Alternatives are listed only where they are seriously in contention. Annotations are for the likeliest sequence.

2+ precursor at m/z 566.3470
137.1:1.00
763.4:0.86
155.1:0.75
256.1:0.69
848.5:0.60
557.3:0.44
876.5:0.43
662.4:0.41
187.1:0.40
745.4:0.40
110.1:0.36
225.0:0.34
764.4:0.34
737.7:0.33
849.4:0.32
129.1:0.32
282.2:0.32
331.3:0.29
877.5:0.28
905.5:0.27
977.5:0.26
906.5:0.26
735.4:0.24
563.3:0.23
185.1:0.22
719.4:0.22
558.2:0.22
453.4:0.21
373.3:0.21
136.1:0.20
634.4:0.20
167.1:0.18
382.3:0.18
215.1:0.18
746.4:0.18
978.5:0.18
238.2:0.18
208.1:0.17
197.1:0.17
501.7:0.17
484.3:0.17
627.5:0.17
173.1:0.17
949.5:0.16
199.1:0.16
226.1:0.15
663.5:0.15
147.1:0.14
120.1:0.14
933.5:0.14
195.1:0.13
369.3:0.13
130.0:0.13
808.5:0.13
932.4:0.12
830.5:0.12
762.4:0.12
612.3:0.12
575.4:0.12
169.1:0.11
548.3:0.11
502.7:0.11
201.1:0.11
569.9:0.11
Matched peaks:
155.1  y1 +K[Label:13C(6)15N(2)]
256.1  y2 +T
369.3  y3 +L
563.3  b5
282.2  b5^2
662.4  b6 +V
763.4  b7 +T
876.5  b8 +L
977.5  b9 +T
137.1  y1-18
238.2  y2-18
745.4  b7-18
634.4  a6
735.4  a7
949.5  a9
557.3  precursor-18^2
663.5  b6 M+1
764.4  b7 M+1
877.5  b8 M+1
978.5  b9 M+1
Sequence: R[Label:13C(6)15N(4)]PELGVTLTK[Label:13C(6)15N(2)] (99%)
PTMs: a heavy SILAC label on R1 and a heavy SILAC label on K10
Chemical formula: C37[13C]12H88N8[15N]6O15
Monoisotopic mass: 1130.6778 Da
Matched intensity: 47%
From protein: Glycogenin-1 (GYG1, P46976)
Residues: 77-86
Protein's organism: Homo sapiens
Residues whose order the peaks leave open: R1-G5

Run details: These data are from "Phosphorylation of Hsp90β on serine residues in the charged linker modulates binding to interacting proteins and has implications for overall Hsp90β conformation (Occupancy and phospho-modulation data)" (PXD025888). The analysed material came from Homo sapiens. The instrument used was Orbitrap Fusion. Expect fragment mass errors of up to 0.5 m/z.